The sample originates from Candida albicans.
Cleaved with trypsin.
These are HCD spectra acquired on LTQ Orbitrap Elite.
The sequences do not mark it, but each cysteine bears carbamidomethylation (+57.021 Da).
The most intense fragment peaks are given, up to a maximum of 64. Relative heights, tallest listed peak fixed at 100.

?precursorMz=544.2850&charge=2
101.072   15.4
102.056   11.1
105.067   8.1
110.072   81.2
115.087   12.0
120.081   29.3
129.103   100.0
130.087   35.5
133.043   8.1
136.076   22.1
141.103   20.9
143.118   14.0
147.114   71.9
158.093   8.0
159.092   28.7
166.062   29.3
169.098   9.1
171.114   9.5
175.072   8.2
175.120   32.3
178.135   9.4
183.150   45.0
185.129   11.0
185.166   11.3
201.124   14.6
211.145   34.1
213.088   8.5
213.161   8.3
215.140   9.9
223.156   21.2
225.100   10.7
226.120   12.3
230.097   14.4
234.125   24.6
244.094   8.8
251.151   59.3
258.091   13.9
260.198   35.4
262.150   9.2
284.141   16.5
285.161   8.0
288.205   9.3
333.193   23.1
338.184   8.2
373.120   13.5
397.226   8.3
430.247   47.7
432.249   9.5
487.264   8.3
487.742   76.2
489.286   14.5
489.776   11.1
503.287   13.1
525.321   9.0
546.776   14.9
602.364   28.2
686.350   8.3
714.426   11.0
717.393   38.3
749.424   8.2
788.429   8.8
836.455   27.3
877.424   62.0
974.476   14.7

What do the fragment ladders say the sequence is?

The precursor's neutral mass is 1086.555 Da, given m/z 544.2850 and charge 2+.

y ions, from the C-terminus, starting at water plus a proton (19.018):
y1 175.120: +156.102 = R
y2 262.150: +87.030 = S
y(n) 602.364: +340.214 = a gap, not read here
y(n) 717.393: +115.029 = D
y(n) 877.424: +160.031 = C(+57.02)
y(n) 974.476: +97.052 = P
Last y ion to whole peptide (MH+): 113.09 = L/I

The steps fix LPCD<340.214>SR, where a mass stands for residues that they leave open. Mass does not tell L from I, so L stands for either.

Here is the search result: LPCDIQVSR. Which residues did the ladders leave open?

340.214 = IQV (calculated 340.211)
Its calculated mass is 1086.549 Da, and the precursor gives 1086.555.

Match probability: 0.99
Interpreted peaks: y8 2+ 487.742, y7 877.424, a2 183.150, y6 717.393, b2 211.145, y1 175.120, y5 602.364, immonium Q 101.072, y8 974.476, internal PCD 373.120, y2 262.150, immonium C(cam) 133.043, y1-NH3 158.093